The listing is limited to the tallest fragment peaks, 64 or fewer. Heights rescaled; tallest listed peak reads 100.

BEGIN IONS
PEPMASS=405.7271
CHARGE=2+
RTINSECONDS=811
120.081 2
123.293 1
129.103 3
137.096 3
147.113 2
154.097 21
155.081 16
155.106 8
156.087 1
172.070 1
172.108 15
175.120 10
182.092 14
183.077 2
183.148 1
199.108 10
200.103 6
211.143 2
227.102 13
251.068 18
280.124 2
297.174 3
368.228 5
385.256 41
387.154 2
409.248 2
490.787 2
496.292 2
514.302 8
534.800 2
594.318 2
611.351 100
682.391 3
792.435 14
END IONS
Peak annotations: {"a2+": 172.108, "y1+": 175.120, "b2-H2O+": 182.092, "b2-NH3+": 183.077, "internal-PL-CO": 183.148, "internal-PE-CO": 199.108, "b2+": 200.103, "internal-PL": 211.143, "internal-PE": 227.102, "y5-H2O++": 297.174, "y3-NH3+": 368.228, "y3+": 385.256, "y4-H2O+": 496.292, "y4+": 514.302, "y5-NH3+": 594.318, "y5+": 611.351, "y6+": 682.391}
Leading candidate: QAPEPLR 0.99
Mods: none; Precursor mass error: +0.1 ppm; Protein match: Nestin (NES, P48681); Residues: 423-429; Protein's organism: Homo sapiens; Order taken from the database: P5-L6

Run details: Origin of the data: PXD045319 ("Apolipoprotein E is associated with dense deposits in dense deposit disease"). The sample originates from Homo sapiens. Recorded for this sample: material: laser-microdissected glomeruli (FFPE kidney biopsy). Enzyme: trypsin.